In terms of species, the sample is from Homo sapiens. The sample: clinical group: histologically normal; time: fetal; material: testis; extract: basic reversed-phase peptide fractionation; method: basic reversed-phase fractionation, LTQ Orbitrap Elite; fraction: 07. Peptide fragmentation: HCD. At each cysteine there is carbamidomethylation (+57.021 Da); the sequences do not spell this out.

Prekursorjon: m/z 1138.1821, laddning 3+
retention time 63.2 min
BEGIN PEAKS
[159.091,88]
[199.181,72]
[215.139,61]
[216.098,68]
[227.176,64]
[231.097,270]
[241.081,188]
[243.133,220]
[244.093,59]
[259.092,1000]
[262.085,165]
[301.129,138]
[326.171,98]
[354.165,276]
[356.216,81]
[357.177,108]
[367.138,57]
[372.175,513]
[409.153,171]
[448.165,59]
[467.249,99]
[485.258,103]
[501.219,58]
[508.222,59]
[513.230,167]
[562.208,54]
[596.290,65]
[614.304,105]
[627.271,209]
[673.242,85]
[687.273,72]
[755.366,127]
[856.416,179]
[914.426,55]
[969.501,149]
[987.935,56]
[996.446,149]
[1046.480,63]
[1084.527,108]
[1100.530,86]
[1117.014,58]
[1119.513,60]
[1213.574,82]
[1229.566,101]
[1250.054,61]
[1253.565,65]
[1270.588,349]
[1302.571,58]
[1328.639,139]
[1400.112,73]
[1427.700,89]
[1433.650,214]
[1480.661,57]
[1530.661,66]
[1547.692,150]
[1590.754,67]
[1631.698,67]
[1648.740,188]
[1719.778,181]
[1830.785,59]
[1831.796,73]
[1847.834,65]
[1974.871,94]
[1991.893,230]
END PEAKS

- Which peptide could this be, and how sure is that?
  EEILENWNM(ox)FVGSQATNYGEDLTKNHDEL (confidence 99%)

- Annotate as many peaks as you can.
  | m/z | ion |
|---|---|
| 159.091 | imm. W |
| 199.181 | internal IL-CO |
| 215.139 | internal LT |
| 216.098 | internal SQ |
| 227.176 | internal IL |
| 231.097 | a(2) |
| 241.081 | b(2)-H2O |
| 243.133 | y(2)-H2O |
| 244.093 | internal EN |
| 259.092 | b(2) |
| 262.085 | internal NM(ox) |
| 301.129 | internal NW |
| 354.165 | b(3)-H2O |
| 356.216 | internal EIL |
| 357.177 | internal LEN |
| 372.175 | b(3) |
| 409.153 | internal NM(ox)F |
| 448.165 | internal WNM(ox) |
| 467.249 | b(4)-H2O |
| 485.258 | b(4) |
| 508.222 | internal NM(ox)FV |
| 513.230 | y(4) |
| 562.208 | internal NWNM(ox) |
| 596.290 | b(5)-H2O |
| 614.304 | b(5) |
| 627.271 | y(5) |
| 755.366 | y(6) |
| 856.416 | y(7) |
| 914.426 | b(7) |
| 969.501 | y(8) |
| 987.935 | y(18)-NH3++ |
| 996.446 | y(18)++ |
| 1084.527 | y(9) |
| 1119.513 | y(20)++ |
| 1213.574 | y(10) |
| 1250.054 | y(22)++ |
| 1253.565 | y(11)-NH3 |
| 1270.588 | y(11) |
| 1400.112 | y(24)++ |
| 1433.650 | y(12) |
| 1530.661 | y(13)-NH3 |
| 1547.692 | y(13) |
| 1631.698 | y(14)-NH3 |
| 1648.740 | y(14) |
| 1719.778 | y(15) |
| 1847.834 | y(16) |
| 1974.871 | y(18)-NH3 |
| 1991.893 | y(18) |

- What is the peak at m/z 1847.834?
  Identity of m/z 1847.834: y(16) - the last 16 residues (QATNYGEDLTKNHDEL), charge 1+.